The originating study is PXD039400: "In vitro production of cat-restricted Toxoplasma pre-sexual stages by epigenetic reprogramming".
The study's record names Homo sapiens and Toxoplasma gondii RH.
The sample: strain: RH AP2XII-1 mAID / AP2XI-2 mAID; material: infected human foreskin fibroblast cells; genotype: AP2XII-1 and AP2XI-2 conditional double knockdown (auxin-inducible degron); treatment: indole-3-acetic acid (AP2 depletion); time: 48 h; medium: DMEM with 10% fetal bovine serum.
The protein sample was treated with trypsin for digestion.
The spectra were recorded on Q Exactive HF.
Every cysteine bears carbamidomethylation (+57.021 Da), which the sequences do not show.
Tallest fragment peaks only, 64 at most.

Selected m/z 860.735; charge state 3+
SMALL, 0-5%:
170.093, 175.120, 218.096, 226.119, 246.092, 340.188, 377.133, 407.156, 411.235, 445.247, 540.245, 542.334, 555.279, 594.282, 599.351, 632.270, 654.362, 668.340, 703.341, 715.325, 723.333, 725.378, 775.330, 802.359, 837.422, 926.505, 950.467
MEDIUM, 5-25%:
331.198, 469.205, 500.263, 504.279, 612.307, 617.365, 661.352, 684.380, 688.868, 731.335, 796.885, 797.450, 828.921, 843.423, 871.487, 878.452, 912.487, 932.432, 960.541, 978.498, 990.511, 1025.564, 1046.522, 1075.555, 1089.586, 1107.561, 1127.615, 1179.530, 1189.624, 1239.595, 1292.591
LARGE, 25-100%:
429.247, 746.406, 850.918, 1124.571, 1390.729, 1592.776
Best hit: NMMPEISNAPQQDPDDLALSTHR
Assignment confidence: highly likely, 90%
Modifications: none | Elemental formula: C106H170N32O39S2 | Calculated mass: 2579.1744 Da | Share of listed intensity explained: 32% | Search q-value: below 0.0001 | Protein: Holocytochrome c-type synthase (BN1205_014500, B9PY27) | Location: 217-239 | Taxon: Toxoplasma gondii | Stretches of unproven order: N1-M2, P4-A9, P10-Q12, P14-D15, A18-L19, S20-H22
Assignments: [(175.120, "y1+"), (218.096, "a2+"), (246.092, "b2+"), (340.188, "internal-PEI"), (377.133, "b3+"), (469.205, "internal-PQQD"), (500.263, "y4+"), (684.380, "y6+"), (796.885, "y14++"), (797.450, "y7+"), (912.487, "y8+"), (1107.561, "y10-NH3+"), (1124.571, "y10+"), (1239.595, "y11+"), (1592.776, "y14+")]